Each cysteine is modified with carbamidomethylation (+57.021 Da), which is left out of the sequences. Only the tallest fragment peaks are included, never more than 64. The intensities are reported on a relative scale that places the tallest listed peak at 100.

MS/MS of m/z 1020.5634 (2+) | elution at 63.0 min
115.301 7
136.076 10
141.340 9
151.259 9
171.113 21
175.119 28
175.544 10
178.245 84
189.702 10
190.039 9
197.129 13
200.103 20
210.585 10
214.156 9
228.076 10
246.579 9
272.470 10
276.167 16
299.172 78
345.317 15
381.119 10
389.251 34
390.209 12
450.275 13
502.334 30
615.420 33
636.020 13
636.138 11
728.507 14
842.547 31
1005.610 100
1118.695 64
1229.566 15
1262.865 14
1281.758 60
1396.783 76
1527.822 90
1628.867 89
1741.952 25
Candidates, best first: {"VAQLTMDYIYNIIILTR": "99%"}
Chemical formula: C94H154N22O26S | Precursor error: -0.1 ppm | Share of listed intensity explained: 73% | Cleavages seen: 15 of 16 | Order taken from the database: V1-A2
Annotated peaks:
y8: 1005.610
y12: 1527.822
y13: 1628.867
b3: 299.172
y11: 1396.783
y9: 1118.695
y10: 1281.758
y3: 389.251
y5: 615.420
y7: 842.547
y4: 502.334
y1: 175.119
y14: 1741.952
b2: 171.113
int. AQ: 200.103
y2: 276.167
y6: 728.507
imm. Y: 136.076

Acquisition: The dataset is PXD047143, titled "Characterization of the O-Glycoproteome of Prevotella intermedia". Sample species: Prevotella intermedia ATCC 25611 = DSM 20706. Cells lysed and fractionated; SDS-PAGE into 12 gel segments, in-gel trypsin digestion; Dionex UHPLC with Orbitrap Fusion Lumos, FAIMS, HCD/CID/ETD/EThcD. The sample: strain: ATCC 25611. The peptides come from proteins digested with trypsin. The mass spectrometer used for acquisition was Orbitrap Fusion Lumos.